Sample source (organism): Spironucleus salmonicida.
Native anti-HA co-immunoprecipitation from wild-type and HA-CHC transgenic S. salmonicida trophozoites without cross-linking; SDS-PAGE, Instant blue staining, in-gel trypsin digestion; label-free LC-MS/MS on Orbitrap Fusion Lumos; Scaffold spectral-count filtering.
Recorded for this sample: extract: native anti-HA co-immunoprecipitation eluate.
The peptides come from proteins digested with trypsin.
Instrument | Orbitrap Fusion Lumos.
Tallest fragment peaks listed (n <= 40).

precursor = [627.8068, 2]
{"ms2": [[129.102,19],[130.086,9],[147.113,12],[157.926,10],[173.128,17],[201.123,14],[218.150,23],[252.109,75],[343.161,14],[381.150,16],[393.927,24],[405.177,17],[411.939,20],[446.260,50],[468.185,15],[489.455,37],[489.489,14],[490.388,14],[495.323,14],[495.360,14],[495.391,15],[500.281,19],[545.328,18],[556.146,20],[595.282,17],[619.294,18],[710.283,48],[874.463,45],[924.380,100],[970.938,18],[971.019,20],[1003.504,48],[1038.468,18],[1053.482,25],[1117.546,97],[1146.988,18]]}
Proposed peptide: HNESNQVDLAK (confidence 99%)
Modified residues: none
Theoretical neutral mass: 1253.6000 Da
Error: -0.8 ppm
Intensity explained: 66%
Bonds covered: 9 of 10
Species: Spironucleus salmonicida
Precursor neutral mass: 1253.599 Da
Residues the ladder does not order: N5-Q6
Assignments:
924.380	b8
1117.546	y10
252.109	b2
446.260	y4
1003.504	y9
710.283	b6
874.463	y8
218.150	y2
129.102	y1-H2O
545.328	y5
619.294	precursor-NH3 2+
405.177	b7 2+
381.150	b3
468.185	b4
343.161	int QVD
201.123	y2-NH3
147.113	y1
130.086	y1-NH3